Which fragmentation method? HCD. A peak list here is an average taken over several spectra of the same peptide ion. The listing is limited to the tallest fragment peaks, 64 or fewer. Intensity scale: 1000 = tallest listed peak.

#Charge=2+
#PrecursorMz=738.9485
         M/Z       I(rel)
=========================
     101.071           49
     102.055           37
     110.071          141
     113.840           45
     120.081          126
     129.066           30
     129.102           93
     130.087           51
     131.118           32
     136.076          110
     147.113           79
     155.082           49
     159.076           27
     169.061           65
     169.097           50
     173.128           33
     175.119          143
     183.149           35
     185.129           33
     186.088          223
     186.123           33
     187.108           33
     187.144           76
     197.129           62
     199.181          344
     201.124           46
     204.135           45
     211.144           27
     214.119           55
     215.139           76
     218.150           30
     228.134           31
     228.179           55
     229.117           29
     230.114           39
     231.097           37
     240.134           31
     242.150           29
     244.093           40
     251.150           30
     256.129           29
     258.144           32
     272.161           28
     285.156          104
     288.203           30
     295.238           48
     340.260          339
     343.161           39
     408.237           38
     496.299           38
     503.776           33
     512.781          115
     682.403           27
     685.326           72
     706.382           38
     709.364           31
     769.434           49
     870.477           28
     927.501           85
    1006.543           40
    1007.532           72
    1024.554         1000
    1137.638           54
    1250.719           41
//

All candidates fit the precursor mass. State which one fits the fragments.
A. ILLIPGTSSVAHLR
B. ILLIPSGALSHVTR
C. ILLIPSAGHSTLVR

ILLIPGTSSVAHLR, option A.

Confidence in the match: 99%
Peaks accounted for: 175.119 is y1; 288.203 is y2; 496.299 is y4; 682.403 is y6; 769.434 is y7; 870.477 is y8; 927.501 is y9; 1024.554 is y10; 512.781 is y10++; 1137.638 is y11; 1250.719 is y12; 340.260 is b3; 408.237 is y3-NH3; 1006.543 is y10-H2O; 1007.532 is y10-NH3; 503.776 is y10-H2O++; 199.181 is a2; 155.082 is PG internal; 159.076 is GT internal; 169.097 is SV-H2O internal; 183.149 is IP-CO internal; 187.108 is SV internal; 211.144 is IP internal; 240.134 is SVA-H2O internal; 251.150 is HL internal; 256.129 is PGT internal; 258.144 is SVA internal; 343.161 is PGTS internal; 110.071 is immonium H